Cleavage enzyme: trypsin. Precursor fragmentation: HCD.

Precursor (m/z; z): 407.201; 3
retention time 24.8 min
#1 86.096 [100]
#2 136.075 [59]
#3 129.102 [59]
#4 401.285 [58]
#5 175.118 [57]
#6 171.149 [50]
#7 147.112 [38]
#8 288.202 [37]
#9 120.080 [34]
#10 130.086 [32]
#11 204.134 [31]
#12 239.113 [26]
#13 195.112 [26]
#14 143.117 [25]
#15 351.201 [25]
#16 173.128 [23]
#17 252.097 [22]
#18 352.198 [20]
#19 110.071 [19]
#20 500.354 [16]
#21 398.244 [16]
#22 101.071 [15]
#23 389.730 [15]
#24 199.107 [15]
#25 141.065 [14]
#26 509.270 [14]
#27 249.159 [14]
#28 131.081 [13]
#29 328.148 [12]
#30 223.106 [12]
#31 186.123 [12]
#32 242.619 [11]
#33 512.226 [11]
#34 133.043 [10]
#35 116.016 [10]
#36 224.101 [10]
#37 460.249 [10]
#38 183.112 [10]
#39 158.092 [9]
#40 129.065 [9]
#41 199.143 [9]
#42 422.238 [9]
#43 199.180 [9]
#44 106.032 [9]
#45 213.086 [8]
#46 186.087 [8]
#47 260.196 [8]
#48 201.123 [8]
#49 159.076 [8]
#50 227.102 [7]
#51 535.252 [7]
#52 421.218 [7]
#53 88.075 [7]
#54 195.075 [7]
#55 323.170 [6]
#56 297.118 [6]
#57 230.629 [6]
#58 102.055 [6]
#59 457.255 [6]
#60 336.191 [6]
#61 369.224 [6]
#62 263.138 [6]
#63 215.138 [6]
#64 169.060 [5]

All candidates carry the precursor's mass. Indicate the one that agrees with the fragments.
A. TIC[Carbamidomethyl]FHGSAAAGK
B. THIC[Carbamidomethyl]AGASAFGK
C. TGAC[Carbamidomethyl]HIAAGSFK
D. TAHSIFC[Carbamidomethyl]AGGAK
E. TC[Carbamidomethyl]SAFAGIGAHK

B

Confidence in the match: 99%
Fragment ions:
147.112,y1
204.134,y2
351.201,y3
422.238,y4
509.270,y5
239.113,b2
352.198,b3
512.226,b4
129.102,y1-H2O
130.086,y1-NH3
186.123,y2-H2O
86.096,L/I immonium
110.071,H immonium
120.080,F immonium
133.043,C(cam) immonium